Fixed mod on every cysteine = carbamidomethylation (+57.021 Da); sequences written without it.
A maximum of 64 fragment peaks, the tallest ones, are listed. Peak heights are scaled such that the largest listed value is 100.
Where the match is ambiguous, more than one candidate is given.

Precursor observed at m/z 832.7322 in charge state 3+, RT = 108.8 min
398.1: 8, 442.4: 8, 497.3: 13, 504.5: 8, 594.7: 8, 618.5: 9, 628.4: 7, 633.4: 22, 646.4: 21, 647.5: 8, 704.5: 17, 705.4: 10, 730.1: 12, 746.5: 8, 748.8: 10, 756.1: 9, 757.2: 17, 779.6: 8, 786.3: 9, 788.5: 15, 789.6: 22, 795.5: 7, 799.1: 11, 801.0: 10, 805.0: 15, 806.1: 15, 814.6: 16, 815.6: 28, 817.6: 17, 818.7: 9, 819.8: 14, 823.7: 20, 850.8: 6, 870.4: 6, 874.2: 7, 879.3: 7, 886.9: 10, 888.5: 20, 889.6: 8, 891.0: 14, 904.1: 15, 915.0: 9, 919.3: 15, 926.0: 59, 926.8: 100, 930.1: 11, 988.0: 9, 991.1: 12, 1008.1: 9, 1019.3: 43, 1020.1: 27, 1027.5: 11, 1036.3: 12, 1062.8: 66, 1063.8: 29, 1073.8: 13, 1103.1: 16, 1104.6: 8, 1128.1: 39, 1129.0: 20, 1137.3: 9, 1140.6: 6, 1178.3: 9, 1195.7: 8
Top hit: AAVMSWPLCEAADALALAEDLTR with a sodium ion in place of a proton (+21.982 Da) (unlocalised)
Probability: 0.40
Observed mass: 2495.175 Da
Fragment assignments: 442.4 b(5)-H2O | 504.5 y(4) | 594.7 y(11)^2 | 628.4 b(6)-H2O | 633.4 y(5) | 646.4 b(6) | 647.5 b(6) isotope | 704.5 y(6) | 705.4 y(6) isotope | 805.0 b(15)^2 | 817.6 y(7) | 818.7 y(7) isotope | 888.5 y(8) | 889.6 y(8) isotope | 926.0 y(17)^2 | 988.0 b(19)-H2O^2 | 1019.3 y(18)^2 | 1062.8 y(19)^2 | 1128.1 y(20)^2

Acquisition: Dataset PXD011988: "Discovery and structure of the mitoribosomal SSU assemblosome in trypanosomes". The origin of the sample is Trypanosoma brucei brucei TREU927. The proteins underwent trypsin digestion. The instrument used was LTQ Orbitrap Elite. The fragment scans are low resolution (about ±0.5 m/z).